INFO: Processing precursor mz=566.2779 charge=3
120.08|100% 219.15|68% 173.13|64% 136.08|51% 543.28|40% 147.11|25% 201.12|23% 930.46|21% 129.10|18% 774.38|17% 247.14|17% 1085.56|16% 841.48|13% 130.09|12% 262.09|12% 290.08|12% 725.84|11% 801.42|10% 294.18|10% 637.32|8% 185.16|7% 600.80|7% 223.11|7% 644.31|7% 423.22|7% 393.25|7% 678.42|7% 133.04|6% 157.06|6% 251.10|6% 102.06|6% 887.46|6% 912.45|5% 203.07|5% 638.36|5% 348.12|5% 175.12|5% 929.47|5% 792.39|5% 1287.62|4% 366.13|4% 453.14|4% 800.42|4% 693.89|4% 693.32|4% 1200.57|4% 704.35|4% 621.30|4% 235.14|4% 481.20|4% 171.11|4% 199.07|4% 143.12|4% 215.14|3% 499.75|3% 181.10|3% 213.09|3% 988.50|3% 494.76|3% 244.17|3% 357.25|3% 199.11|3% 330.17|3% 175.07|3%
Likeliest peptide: FVYSDPTIHEDVFK [near certain]
Modified residues: none | Precursor mass error: -1.5 ppm | Share of listed intensity explained: 66% | Backbone bonds with an ion: 11 of 13 | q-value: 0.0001
Annotation: 147.11 y1, 294.18 y2, 393.25 y3, 637.32 y5, 774.38 y6, 887.46 y7, 988.50 y8, 494.76 y8^2, 1085.56 y9, 543.28 y9^2, 1200.57 y10, 600.80 y10^2, 1287.62 y11, 644.31 y11^2, 725.84 y12^2, 247.14 b2, 129.10 y1-18, 130.09 y1-17, 693.32 b12-18^2, 219.15 a2, 171.11 internal PT-28, 175.07 internal SD-28, 181.10 internal PT-18, 199.11 internal PT, 203.07 internal SD, 213.09 internal DP, 215.14 internal TI, 223.11 internal YS-28, 251.10 internal YS, 348.12 internal YSD-18, 366.13 internal YSD, 481.20 internal HEDV, 102.06 immonium E, 120.08 immonium F, 136.08 immonium Y

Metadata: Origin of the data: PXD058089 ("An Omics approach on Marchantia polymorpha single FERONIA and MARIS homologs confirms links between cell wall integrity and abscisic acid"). The sample was sourced from Marchantia polymorpha. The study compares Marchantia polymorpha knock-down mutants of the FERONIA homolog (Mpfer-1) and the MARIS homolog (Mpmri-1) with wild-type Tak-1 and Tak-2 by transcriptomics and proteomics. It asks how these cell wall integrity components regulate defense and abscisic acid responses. The sample was digested using trypsin. Run on Q Exactive Plus, fragmented with HCD.